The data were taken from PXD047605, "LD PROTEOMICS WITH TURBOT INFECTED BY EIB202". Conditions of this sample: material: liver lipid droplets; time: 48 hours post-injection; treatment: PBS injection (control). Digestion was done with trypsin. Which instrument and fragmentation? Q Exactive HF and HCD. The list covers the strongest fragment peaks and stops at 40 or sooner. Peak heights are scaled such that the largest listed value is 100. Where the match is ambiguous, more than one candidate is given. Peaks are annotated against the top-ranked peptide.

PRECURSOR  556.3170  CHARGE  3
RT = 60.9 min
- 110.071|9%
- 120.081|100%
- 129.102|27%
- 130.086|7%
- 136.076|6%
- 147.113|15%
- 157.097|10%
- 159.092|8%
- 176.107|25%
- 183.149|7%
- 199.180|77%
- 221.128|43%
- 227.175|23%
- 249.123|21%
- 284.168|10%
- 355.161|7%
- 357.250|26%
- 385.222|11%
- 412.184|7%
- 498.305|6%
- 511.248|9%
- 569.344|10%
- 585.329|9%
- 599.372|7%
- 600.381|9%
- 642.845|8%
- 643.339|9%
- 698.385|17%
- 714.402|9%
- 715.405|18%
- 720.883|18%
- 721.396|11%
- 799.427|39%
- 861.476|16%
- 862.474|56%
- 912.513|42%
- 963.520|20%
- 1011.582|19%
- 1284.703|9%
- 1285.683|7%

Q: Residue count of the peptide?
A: A total of 16 residues.

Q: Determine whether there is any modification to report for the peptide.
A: Yes, specifically deamidation on N5.

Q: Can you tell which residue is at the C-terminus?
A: Lysine [K].

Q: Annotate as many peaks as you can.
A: 147.11 -> y1 +K | 284.17 -> y2 +H | 385.22 -> y3 +T | 498.31 -> y4 +L | 569.34 -> y5 +A | 698.39 -> y6 +E | 799.43 -> y7 +T | 912.51 -> y8 +L | 1011.58 -> y9 +V | 585.33 -> y11^2 +GT | 1284.70 -> y12 +N[+0.9840] | 642.85 -> y12^2 | 720.88 -> y14^2 +GV | 227.18 -> b2 +LL | 129.10 -> y1-H2O | 130.09 -> y1-NH3 | 199.18 -> a2 | 157.10 -> int GV | 110.07 -> imm H

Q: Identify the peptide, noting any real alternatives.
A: LLGVN[+0.9840]GTVLTEALTHK
P(correct): 98%